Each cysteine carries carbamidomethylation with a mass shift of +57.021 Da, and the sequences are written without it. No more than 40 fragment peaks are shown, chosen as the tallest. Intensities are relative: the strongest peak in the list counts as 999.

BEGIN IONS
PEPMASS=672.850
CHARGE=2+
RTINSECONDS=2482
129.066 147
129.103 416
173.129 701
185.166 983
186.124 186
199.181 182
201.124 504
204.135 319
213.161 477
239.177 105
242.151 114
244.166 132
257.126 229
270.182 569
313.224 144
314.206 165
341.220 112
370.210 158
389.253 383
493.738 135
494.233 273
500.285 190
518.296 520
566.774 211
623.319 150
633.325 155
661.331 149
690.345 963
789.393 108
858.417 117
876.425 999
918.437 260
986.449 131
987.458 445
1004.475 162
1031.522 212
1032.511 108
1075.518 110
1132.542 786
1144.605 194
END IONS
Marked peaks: 204.14 y2 | 389.25 y4 | 518.30 y5 | 633.33 y6 | 690.35 y7 | 876.43 y8 | 1004.48 y9 | 1075.52 y10 | 1132.54 y11 | 566.77 y11++ | 623.32 y12++ | 213.16 b2 | 270.18 b3 | 341.22 b4 | 129.10 y1-H2O | 186.12 y2-H2O | 500.29 y5-H2O | 858.42 y8-H2O | 987.46 y9-NH3 | 493.74 y9-H2O++ | 494.23 y9-NH3++ | 185.17 a2 | 313.22 a4 | 129.07 internal GA | 242.15 internal LGA | 257.13 internal GAQ | 370.21 internal LGAQ
First choice: VLGAQWGDEGKGK
Confidence in the match: 99%
PTMs: none; Formula: C59H93N17O19; Explained intensity: 76%; Bond coverage: 10 of 12; Precursor neutral mass: 1343.685 Da; Order taken from the database: G10-K11, G12-K13

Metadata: The origin of the sample is Homo sapiens. For these spectra the fragmentation method was HCD.